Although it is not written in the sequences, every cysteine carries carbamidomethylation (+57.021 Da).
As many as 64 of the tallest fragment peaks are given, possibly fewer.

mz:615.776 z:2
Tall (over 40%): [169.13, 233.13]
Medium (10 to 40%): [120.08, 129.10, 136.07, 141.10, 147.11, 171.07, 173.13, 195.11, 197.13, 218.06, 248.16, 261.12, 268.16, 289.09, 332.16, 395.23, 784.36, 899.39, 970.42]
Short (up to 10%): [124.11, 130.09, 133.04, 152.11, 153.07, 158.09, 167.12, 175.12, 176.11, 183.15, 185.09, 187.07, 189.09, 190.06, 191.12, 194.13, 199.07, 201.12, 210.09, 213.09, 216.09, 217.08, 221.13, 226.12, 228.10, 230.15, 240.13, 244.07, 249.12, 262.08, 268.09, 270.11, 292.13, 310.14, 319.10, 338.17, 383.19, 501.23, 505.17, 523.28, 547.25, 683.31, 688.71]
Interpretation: M[Oxidation]LADTCGAFTK (confident)
Modified residues: oxidation on M1 | Monoisotopic mass: 1229.5420 Da | Intensity explained: 46% | Backbone bonds with an ion: 8 of 10 | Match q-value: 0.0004 | Protein's organism: Mytilus galloprovincialis | Precursor neutral mass: 1229.537 Da | Order not fixed by the main ion series: M1-L2, G7-A8
Fragment assignments: 120.08 (immonium F), 129.10 (y1-H2O), 130.09 (y1-NH3), 133.04 (immonium C(cam)), 147.11 (y1), 197.13 (b2-CH4SO), 230.15 (y2-H2O), 233.13 (a2), 248.16 (y2), 261.12 (b2), 268.16 (b3-CH4SO), 289.09 (internal-CGA), 319.10 (internal-TCG), 332.16 (b3), 383.19 (b4-CH4SO), 395.23 (y3), 523.28 (y5), 683.31 (y6), 784.36 (y7), 899.39 (y8), 970.42 (y9)

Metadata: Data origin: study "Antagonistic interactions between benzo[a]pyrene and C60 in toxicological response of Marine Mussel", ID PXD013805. In terms of species, the sample is from Mytilus galloprovincialis. Sample conditions: material: digestive gland. Proteins were cut into peptides with trypsin. Acquisition instrument: LTQ Orbitrap Velos.